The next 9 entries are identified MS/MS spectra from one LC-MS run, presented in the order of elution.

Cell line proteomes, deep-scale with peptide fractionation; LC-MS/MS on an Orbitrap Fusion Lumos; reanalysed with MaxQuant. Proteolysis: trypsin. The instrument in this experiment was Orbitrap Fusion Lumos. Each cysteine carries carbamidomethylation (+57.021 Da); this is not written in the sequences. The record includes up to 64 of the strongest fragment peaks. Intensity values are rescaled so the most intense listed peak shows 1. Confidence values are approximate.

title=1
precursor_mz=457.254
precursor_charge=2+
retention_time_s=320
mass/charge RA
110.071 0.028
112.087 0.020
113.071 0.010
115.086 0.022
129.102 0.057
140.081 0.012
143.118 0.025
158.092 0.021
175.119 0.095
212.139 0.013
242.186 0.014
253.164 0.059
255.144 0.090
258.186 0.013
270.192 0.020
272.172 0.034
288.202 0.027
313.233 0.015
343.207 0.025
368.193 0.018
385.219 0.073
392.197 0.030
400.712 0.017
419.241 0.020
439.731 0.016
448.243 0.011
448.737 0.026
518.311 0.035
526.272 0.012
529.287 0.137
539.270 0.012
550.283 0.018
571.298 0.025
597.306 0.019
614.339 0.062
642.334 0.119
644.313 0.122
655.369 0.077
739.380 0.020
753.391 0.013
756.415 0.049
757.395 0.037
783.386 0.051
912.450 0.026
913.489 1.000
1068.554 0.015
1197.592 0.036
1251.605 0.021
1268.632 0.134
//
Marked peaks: 529.287 -> y_4 | 644.313 -> y_5 | 642.334 -> b_5 | 175.119 -> y_1 | 255.144 -> y_2-NH3 | 385.219 -> b_3 | 614.339 -> a_5 | 253.164 -> b_2-NH3 | 783.386 -> y_6-NH3 | 272.172 -> y_2 | 392.197 -> y_6-NH3²⁺ | 448.737 -> prec-NH3²⁺ | 343.207 -> y_3 | 571.298 -> b_4 | 158.092 -> y_1-NH3 | 270.192 -> b_2 | 739.380 -> b_6 | 112.087 -> Imm-R-NH3 | 368.193 -> b_3-NH3 | 400.712 -> y_6²⁺ | 448.243 -> prec-H2O²⁺
Proposed sequence: LRDWAPR
Confidence: 0.99
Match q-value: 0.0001

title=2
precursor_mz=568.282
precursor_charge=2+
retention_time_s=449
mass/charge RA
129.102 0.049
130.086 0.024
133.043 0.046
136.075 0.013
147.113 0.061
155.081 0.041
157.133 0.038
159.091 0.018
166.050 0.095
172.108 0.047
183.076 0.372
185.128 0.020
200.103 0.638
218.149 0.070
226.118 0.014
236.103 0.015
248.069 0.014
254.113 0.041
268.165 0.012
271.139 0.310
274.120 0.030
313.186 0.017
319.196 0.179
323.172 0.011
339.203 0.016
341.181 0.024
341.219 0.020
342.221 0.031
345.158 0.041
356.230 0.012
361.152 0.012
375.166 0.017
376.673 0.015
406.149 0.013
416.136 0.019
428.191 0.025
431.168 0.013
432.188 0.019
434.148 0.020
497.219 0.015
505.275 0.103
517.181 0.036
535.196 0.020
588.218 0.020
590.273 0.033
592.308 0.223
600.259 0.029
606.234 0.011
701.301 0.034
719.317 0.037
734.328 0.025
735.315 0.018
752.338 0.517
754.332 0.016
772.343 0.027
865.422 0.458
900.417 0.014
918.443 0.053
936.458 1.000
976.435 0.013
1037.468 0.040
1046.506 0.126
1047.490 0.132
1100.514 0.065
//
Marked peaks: 936.458 -> y_8 | 200.103 -> b_2 | 752.338 -> y_6 | 865.422 -> y_7 | 183.076 -> b_2-NH3 | 271.139 -> b_3 | 592.308 -> y_5 | 319.196 -> y_3 | 1047.490 -> y_9-NH3 | 1046.506 -> y_9-H2O | 505.275 -> y_4 | 218.149 -> y_2 | 147.113 -> y_1 | 918.443 -> y_8-H2O | 129.102 -> y_1-H2O | 172.108 -> a_2 | 133.043 -> Imm-C(cam) | 254.113 -> b_3-NH3 | 345.158 -> int ALC | 157.133 -> int AL-CO | 274.120 -> int LC | 734.328 -> y_6-H2O | 130.086 -> y_1-NH3 | 434.148 -> int CSW | 535.196 -> int CSWT | 185.128 -> int AL | 432.188 -> int ALCS | 416.136 -> int CSW-H2O | 159.091 -> Imm-W | 735.315 -> y_6-NH3 | 313.186 -> int QAL | 375.166 -> int SWT | 376.673 -> y_6²⁺ | 248.069 -> int CS | 361.152 -> int LCS
Proposed sequence: AQALCSWTAK
Confidence: 0.99
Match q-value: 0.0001

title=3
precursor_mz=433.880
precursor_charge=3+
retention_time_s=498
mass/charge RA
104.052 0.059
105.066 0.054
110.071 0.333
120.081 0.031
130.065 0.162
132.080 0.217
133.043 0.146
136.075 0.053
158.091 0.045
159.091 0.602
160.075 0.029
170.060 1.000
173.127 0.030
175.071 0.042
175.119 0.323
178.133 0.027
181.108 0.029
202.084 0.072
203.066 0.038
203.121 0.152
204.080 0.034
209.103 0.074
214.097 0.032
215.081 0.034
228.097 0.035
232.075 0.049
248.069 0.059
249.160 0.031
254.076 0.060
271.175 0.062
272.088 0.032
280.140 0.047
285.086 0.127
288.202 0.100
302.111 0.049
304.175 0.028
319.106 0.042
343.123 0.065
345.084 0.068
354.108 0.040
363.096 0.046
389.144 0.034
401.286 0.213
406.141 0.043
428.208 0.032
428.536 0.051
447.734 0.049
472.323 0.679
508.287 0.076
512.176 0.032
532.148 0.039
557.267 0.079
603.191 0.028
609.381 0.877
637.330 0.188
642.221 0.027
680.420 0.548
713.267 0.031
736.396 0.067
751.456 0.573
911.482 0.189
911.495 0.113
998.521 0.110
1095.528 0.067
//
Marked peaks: 609.381 -> y_5 | 472.323 -> y_4 | 159.091 -> Imm-W | 751.456 -> y_7 | 680.420 -> y_6 | 110.071 -> Imm-H | 175.119 -> y_1 | 401.286 -> y_3 | 911.482 -> y_8 | 133.043 -> Imm-C(cam) | 998.521 -> y_9 | 288.202 -> y_2 | 209.103 -> int AH | 345.084 -> int DSC-H2O | 1095.528 -> y_10-H2O | 271.175 -> y_2-NH3 | 248.069 -> int SC | 232.075 -> int CA | 447.734 -> y_8-NH3²⁺ | 302.111 -> b_2 | 280.140 -> int AAH | 363.096 -> int DSC | 158.091 -> y_1-NH3 | 319.106 -> int SCA | 175.071 -> int DS-CO | 203.066 -> int DS | 204.080 -> int CA-CO | 389.144 -> b_3 | 428.208 -> prec-NH3³⁺ | 181.108 -> int AH-CO
Proposed sequence: WDSCAAHAILR
Confidence: 0.99
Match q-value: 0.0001

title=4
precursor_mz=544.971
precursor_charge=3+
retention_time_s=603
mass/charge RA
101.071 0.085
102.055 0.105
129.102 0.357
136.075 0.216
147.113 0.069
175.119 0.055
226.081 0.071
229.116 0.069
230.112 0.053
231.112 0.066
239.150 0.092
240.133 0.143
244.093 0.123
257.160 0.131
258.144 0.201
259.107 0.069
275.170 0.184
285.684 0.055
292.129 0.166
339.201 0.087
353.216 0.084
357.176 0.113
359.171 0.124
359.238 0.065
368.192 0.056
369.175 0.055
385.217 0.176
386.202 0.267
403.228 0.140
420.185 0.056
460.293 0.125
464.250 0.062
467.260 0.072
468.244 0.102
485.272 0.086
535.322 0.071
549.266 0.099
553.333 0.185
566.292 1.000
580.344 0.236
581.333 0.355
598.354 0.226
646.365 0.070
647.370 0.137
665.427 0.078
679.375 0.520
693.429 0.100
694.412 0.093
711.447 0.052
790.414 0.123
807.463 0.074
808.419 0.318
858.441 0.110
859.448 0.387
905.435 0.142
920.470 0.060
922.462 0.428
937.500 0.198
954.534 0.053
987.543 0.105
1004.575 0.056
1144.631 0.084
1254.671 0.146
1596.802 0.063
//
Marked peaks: 566.292 -> y_4 | 679.375 -> y_5 | 922.462 -> y_7 | 129.102 -> y_1-H2O | 581.333 -> b_5-NH3 | 808.419 -> y_6 | 386.202 -> y_3-NH3 | 580.344 -> b_5-H2O | 598.354 -> b_5 | 136.075 -> Imm-Y | 258.144 -> y_2-NH3 | 937.500 -> b_8-NH3 | 275.170 -> y_2 | 385.217 -> y_3-H2O | 292.129 -> int YQ | 240.133 -> b_2-NH3 | 905.435 -> y_7-NH3 | 403.228 -> y_3 | 257.160 -> b_2 | 244.093 -> int NE | 790.414 -> y_6-H2O | 357.176 -> int LNE | 102.055 -> Imm-E | 468.244 -> b_4-NH3 | 693.429 -> b_6-H2O | 549.266 -> y_4-NH3 | 694.412 -> b_6-NH3 | 239.150 -> b_2-H2O | 339.201 -> b_3-NH3 | 485.272 -> b_4 | 101.071 -> a_1 | 807.463 -> b_7-H2O | 467.260 -> b_4-H2O | 226.081 -> int NE-H2O | 147.113 -> y_1 | 229.116 -> int VE | 420.185 -> int YQQ
Proposed sequence: QKVEILNELYQQK
Confidence: 0.99
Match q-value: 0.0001

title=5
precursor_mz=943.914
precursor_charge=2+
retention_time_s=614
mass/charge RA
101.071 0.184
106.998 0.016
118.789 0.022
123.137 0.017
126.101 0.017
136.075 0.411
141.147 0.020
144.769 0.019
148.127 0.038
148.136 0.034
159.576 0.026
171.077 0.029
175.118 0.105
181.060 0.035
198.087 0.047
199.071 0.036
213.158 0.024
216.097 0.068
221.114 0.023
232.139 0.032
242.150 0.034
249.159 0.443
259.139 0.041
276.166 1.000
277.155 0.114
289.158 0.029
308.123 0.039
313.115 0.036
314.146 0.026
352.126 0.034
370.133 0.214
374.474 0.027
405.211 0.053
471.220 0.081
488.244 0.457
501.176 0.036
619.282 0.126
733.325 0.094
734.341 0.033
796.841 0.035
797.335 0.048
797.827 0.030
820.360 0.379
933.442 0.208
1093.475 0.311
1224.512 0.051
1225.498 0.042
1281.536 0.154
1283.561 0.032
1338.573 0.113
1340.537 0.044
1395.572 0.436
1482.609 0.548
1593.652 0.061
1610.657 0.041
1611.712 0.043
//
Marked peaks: 276.166 -> y_2 | 1482.609 -> y_14 | 488.244 -> y_4 | 249.159 -> a_2 | 1395.572 -> y_13 | 136.075 -> Imm-Y | 820.360 -> y_7 | 1093.475 -> y_9 | 933.442 -> y_8 | 101.071 -> Imm-Q | 1281.536 -> y_11 | 619.282 -> y_5 | 277.155 -> b_2 | 1338.573 -> y_12 | 175.118 -> y_1 | 733.325 -> y_6 | 471.220 -> y_4-NH3 | 216.097 -> int QS | 1593.652 -> b_15-H2O | 405.211 -> b_3 | 1224.512 -> y_10 | 198.087 -> int QS-H2O | 1610.657 -> y_15 | 259.139 -> b_2-H2O | 796.841 -> y_15-H2O²⁺ | 242.150 -> int LQ
Proposed sequence: YLQSGGGMCLSNMPDTR
Confidence: 0.99
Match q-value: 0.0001

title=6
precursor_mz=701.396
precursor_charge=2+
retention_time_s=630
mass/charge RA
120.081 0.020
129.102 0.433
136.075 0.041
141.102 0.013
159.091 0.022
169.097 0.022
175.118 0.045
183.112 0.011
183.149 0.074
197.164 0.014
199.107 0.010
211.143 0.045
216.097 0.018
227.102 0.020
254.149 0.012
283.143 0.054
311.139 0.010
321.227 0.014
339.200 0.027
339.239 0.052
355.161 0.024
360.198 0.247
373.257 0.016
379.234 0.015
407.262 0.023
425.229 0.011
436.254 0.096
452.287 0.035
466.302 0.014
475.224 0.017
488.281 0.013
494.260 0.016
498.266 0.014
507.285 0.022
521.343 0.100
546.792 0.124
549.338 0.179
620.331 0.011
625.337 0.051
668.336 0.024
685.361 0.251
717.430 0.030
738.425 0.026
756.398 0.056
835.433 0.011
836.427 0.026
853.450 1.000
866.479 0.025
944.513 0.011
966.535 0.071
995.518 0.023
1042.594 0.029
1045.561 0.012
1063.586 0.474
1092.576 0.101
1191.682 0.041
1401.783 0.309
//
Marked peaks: 853.450 -> y_8 | 1063.586 -> y_10 | 1401.783 -> prec | 685.361 -> y_6 | 360.198 -> y_3 | 549.338 -> b_5 | 521.343 -> a_5 | 436.254 -> b_4 | 183.149 -> int PL-CO | 966.535 -> y_9 | 756.398 -> y_7 | 339.239 -> int KPL | 175.118 -> y_1 | 211.143 -> int PL | 1191.682 -> y_11 | 717.430 -> b_7 | 1042.594 -> b_10 | 339.200 -> b_3 | 836.427 -> y_8-NH3 | 668.336 -> y_6-NH3 | 169.097 -> int PA | 475.224 -> y_4 | 494.260 -> int PAPLD | 379.234 -> int PLPA | 141.102 -> int PA-CO | 835.433 -> y_8-H2O | 183.112 -> a_2
Proposed sequence: (pyro)-QVKPLPAPLDGQR
Confidence: 0.99
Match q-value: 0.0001

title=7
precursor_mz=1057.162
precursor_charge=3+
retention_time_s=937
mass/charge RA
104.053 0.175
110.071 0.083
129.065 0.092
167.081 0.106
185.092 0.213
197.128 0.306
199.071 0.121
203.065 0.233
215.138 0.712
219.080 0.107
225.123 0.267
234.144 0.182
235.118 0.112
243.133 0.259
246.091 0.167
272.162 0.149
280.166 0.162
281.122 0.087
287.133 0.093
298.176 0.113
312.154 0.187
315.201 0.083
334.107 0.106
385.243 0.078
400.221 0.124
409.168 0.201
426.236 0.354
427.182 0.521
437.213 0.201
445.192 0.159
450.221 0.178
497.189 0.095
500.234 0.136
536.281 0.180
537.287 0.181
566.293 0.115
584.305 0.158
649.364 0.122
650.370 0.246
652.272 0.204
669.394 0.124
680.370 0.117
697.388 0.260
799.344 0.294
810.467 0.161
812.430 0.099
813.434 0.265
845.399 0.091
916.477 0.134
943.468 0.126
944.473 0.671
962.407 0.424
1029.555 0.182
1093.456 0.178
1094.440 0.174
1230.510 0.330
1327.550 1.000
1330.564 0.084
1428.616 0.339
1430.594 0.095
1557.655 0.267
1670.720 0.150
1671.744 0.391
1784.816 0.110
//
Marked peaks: 1327.550 -> y_11 | 215.138 -> a_2 | 427.182 -> b_4-H2O | 962.407 -> y_8 | 426.236 -> int PSIQ | 1428.616 -> y_12 | 1230.510 -> y_10 | 799.344 -> y_7 | 1557.655 -> y_13 | 225.123 -> b_2-H2O | 243.133 -> b_2 | 203.065 -> int SD | 185.092 -> int PS | 652.272 -> y_6 | 312.154 -> b_3-H2O | 234.144 -> y_2 | 1093.456 -> y_9 | 450.221 -> y_4 | 104.053 -> Imm-M | 246.091 -> int MN | 280.166 -> int PSI-H2O | 445.192 -> b_4 | 584.305 -> int PSIQSA | 1670.720 -> y_14 | 272.162 -> int SAL | 400.221 -> int IQSA | 298.176 -> int PSI | 235.118 -> int PH | 334.107 -> int SDM | 167.081 -> int PS-H2O | 287.133 -> int QSA | 110.071 -> Imm-H | 385.243 -> int SALI
Proposed sequence: EISDMNPSIQSALILETPHMYFSDSESK
Confidence: 0.90
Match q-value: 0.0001

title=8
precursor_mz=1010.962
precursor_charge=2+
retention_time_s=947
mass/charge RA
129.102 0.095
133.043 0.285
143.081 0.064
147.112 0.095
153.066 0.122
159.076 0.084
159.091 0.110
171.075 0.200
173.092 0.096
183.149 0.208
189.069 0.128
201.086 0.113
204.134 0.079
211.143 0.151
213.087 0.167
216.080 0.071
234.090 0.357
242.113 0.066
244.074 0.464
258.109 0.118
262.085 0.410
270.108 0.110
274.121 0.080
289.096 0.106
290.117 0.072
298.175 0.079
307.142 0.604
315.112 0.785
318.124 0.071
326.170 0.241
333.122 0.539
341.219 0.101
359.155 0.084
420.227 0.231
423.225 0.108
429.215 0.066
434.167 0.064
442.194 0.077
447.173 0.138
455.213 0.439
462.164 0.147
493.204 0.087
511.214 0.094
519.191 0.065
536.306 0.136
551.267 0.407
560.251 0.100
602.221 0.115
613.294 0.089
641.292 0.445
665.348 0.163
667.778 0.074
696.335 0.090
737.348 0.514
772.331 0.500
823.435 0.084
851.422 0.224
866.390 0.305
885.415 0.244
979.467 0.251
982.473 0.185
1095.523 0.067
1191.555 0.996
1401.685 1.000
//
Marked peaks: 1401.685 -> y_11 | 1191.555 -> y_9 | 315.112 -> b_3-H2O | 307.142 -> y_2 | 333.122 -> b_3 | 737.348 -> y_5 | 772.331 -> int PDIEWM | 244.074 -> b_2-H2O | 641.292 -> int PDIEW | 455.213 -> int PDIE | 262.085 -> b_2 | 551.267 -> y_4 | 234.090 -> a_2 | 866.390 -> y_6 | 133.043 -> a_1 | 979.467 -> y_7 | 326.170 -> int LPD | 420.227 -> y_3 | 183.149 -> int PL-CO | 213.087 -> int PD | 665.348 -> int PLPDIE | 211.143 -> int PL | 462.164 -> b_4 | 536.306 -> int PLPDI | 258.109 -> int AEG | 602.221 -> b_6-H2O | 201.086 -> int AE | 159.091 -> Imm-W | 423.225 -> int PLPD | 560.251 -> int IEWM | 173.092 -> int TA | 129.102 -> y_1-H2O | 147.112 -> y_1 | 359.155 -> int TAEG | 159.076 -> int GT | 274.121 -> int IC | 290.117 -> y_2-NH3 | 318.124 -> int WM | 429.215 -> int IEW | 519.191 -> b_5 | 434.167 -> a_4
Proposed sequence: CTAEGTPLPDIEWMICK
Confidence: 0.99
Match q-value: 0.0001

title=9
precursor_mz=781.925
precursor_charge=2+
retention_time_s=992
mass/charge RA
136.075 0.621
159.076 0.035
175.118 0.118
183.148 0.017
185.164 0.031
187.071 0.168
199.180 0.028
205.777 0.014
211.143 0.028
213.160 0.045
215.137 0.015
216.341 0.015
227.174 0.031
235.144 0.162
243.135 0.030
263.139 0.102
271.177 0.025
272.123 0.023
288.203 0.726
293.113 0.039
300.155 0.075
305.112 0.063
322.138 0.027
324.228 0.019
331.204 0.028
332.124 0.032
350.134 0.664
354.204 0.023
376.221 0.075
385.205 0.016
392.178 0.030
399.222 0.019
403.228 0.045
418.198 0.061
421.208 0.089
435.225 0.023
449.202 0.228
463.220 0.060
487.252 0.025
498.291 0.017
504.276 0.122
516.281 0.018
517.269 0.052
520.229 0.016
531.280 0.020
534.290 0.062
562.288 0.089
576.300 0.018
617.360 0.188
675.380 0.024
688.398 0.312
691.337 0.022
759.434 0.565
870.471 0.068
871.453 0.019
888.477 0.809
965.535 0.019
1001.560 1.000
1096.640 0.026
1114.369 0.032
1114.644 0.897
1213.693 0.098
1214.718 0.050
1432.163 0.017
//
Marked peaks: 1001.560 -> y_9 | 1114.644 -> y_10 | 888.477 -> y_8 | 288.203 -> y_2 | 350.134 -> b_3 | 136.075 -> Imm-Y | 759.434 -> y_7 | 688.398 -> y_6 | 449.202 -> b_4 | 617.360 -> y_5 | 187.071 -> b_2 | 235.144 -> int YV-CO | 504.276 -> y_4 | 175.118 -> y_1 | 263.139 -> int YV | 421.208 -> a_4 | 562.288 -> b_5 | 376.221 -> int YVL | 870.471 -> y_8-H2O | 534.290 -> a_5 | 403.228 -> y_3 | 213.160 -> int VL | 293.113 -> int EY | 159.076 -> a_2 | 332.124 -> b_3-H2O | 227.174 -> int LL | 185.164 -> int VL-CO | 392.178 -> int EYV | 243.135 -> int LE | 199.180 -> int LL-CO | 322.138 -> a_3 | 1096.640 -> y_10-H2O | 271.177 -> y_2-NH3 | 487.252 -> y_4-NH3 | 272.123 -> int EAA | 871.453 -> y_8-NH3 | 385.205 -> int LEAA | 215.137 -> int LT
Proposed sequence: GEYVLLEAALTDLR
Confidence: 0.99
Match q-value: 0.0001